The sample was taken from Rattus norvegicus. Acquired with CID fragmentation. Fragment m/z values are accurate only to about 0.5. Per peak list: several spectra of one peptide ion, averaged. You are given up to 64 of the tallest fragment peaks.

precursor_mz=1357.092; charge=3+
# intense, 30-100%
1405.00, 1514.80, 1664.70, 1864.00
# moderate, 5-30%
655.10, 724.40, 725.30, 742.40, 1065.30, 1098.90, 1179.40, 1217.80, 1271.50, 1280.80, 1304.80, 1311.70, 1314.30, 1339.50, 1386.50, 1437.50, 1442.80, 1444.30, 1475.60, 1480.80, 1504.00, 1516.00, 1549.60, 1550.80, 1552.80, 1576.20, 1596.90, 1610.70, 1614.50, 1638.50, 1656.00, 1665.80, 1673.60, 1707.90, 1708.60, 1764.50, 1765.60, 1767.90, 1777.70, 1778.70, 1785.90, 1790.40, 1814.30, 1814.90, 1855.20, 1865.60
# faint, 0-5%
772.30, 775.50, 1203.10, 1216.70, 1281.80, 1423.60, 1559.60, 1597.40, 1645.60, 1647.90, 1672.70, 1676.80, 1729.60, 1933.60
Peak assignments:
1280.80 y(12)
1549.60 y(15)
775.50 y(15)(2+)
1664.70 y(16)
1777.70 y(17)
1216.70 y(23)(2+)
1707.90 y(33)(2+)
1764.50 y(34)(2+)
655.10 b(8)
742.40 b(9)
1203.10 b(25)(2+)
1672.70 b(34)(2+)
1785.90 b(36)(2+)
1814.90 b(37)(2+)
1864.00 b(38)(2+)
1065.30 y(10) or b(22)-18(2+)
1386.50 b(29)-18(2+) or b(29)-17(2+)
1281.80 y(12) 13C
1665.80 y(16) 13C
1778.70 y(17) 13C
Ranking: {"GVASGAVLSPPALFGTLVSFYLGSLDPTASQLQVLLGVPVK": 0.90}
Formula: C190H306N44O54; Calculated monoisotopic mass: 4068.2551 Da; Backbone bonds with an ion: 12 of 40; Protein match: Angiotensinogen (Agt, P01015); Position in protein: 117-157; Stretches of unproven order: G1-V7, P10-V18, S19-S24, P27-A29, S30-V34, P39-K41